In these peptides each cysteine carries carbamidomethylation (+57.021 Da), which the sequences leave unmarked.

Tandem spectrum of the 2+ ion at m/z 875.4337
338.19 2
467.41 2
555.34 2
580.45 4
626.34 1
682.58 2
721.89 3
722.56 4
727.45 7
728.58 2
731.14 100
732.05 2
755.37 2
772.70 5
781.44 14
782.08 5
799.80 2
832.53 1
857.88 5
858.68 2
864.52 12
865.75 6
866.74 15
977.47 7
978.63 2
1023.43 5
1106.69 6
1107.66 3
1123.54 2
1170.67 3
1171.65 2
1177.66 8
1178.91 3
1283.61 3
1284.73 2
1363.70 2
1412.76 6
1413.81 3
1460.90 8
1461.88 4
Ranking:
1. GMTPGEAEIHFLENAK[Label:13C(6)], 99%
Formula: C70[13C]6H118N20O25S
Monoisotopic mass: 1748.8499 Da
Precursor error: +1.7 ppm
Share of listed intensity explained: 85%
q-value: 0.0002
Protein match: Band 4.1-like protein 1 (Epb41l1, Q9Z2H5)
Location: 263-278
Taxon: Mus musculus
Observed mass: 1748.853 Da
Identified fragments: {"y(3)": 338.19, "y(4)": 467.41, "b(6)-H2O": 555.34, "y(5)": 580.45, "b(7)-H2O": 626.34, "y(12)²⁺": 682.58, "y(6)": 727.45, "y(6) 13C": 728.58, "y(13)²⁺": 731.14, "b(8)-H2O": 755.37, "y(14)²⁺": 781.44, "y(7)": 864.52, "precursor-H2O²⁺": 866.74, "y(8)": 977.47, "y(8) 13C": 978.63, "b(10)": 1023.43, "y(9)": 1106.69, "y(9) 13C": 1107.66, "b(11)": 1170.67, "b(11) 13C": 1171.65, "y(10)": 1177.66, "b(12)": 1283.61, "b(12) 13C": 1284.73, "y(12)": 1363.70, "b(13)": 1412.76, "b(13) 13C": 1413.81, "y(13)": 1460.90, "y(13) 13C": 1461.88}

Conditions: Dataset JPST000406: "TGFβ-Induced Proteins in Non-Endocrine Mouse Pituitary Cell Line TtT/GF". Organism(s): Mus musculus. Conditions of this sample: strain: TtT/GF; material: cultured cells; silac mix: vehicle (light) and TGFβ (heavy); fraction: fraction 5. Digestion enzyme: trypsin. Analysis was carried out on LTQ Orbitrap. The fragment scans are low resolution (about ±0.5 m/z).